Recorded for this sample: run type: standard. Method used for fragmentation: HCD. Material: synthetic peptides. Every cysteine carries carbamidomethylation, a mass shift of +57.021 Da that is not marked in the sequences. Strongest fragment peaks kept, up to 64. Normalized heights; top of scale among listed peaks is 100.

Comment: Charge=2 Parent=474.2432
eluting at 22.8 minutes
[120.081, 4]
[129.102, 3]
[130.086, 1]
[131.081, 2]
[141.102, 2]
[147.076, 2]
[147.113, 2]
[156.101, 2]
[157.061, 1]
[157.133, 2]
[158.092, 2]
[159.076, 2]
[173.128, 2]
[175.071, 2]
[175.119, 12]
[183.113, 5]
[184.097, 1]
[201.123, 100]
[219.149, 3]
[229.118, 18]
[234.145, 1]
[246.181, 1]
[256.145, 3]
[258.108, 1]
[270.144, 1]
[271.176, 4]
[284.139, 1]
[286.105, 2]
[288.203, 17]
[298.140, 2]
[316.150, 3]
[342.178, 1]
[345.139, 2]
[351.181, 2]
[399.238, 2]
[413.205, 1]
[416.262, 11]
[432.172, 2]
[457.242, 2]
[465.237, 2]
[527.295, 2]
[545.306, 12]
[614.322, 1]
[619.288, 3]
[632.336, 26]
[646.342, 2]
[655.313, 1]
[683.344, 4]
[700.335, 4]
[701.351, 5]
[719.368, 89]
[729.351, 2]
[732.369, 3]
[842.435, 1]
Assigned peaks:
175.119  y1 +R
288.203  y2 +I
416.262  y3 +Q
545.306  y4 +E
632.336  y5 +S
719.368  y6 +S
229.118  b2 +DL
316.150  b3 +S
158.092  y1-NH3
271.176  y2-NH3
399.238  y3-NH3
527.295  y4-H2O
614.322  y5-H2O
701.351  y6-H2O
351.181  y6-H2O²⁺
298.140  b3-H2O
201.123  a2
465.237  prec-H2O²⁺
147.076  int. SS-CO
157.061  int. SS-H2O
175.071  int. SS
258.108  int. EQ
345.139  int. SEQ
432.172  int. SSEQ
First choice: DLSSEQIR (99%)
Formula: C38H66N12O16
Precursor mass error: -0.1 ppm
Intensity explained: 83%
Bond coverage: 6 of 7